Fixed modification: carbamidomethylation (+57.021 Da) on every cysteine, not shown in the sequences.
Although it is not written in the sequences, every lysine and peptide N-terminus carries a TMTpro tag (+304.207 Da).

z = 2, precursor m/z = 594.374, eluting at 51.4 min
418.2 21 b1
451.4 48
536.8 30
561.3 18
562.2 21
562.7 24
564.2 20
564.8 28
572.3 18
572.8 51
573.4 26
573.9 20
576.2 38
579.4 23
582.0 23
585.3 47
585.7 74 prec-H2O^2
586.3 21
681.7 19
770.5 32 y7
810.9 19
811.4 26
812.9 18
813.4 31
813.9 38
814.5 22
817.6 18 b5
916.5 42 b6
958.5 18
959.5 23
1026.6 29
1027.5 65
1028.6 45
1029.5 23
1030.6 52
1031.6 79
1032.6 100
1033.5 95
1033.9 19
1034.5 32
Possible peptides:
* LLNTAVPR (0.90)
PTMs: only the fixed ones
Chemical formula: C47[13C]7H95N13[15N]2O14
Calculated monoisotopic mass: 1186.7358 Da
Bonds covered: 3 of 7
From protein: Phosphatidylinositol-3,5-bisphosphate 3-phosphatase MTMR4 (MTMR4, Q9NYA4)
Position in protein: 704-711
Taxon: Homo sapiens
Observed mass: 1186.733 Da
Stretches of unproven order: L2-A5, P7-R8

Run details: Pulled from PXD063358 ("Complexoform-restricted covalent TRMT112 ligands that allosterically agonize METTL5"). Biological source: Homo sapiens. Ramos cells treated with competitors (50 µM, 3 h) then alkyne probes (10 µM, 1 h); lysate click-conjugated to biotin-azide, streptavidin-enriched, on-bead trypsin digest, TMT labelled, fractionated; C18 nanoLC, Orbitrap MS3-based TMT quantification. Conditions of this sample: strain: Ramos; material: cells; extract: streptavidin enrichment of probe-labelled proteins (protein-directed ABPP); method: TMT multiplex, MS3, Orbitrap; multiplexed conditions: DMSO or competitors FWG-1A, FWG-1B, FWG-2A, FWG-2B (50 µM, 3 h) followed by alkyne probes FWG-3A, FWG-3B, FWG-4A, FWG-4B (10 µM, 1 h); fraction: 09. Proteolysis was carried out with trypsin. The technique used to fragment the peptides was CID. Fragment tolerance: 0.5 m/z.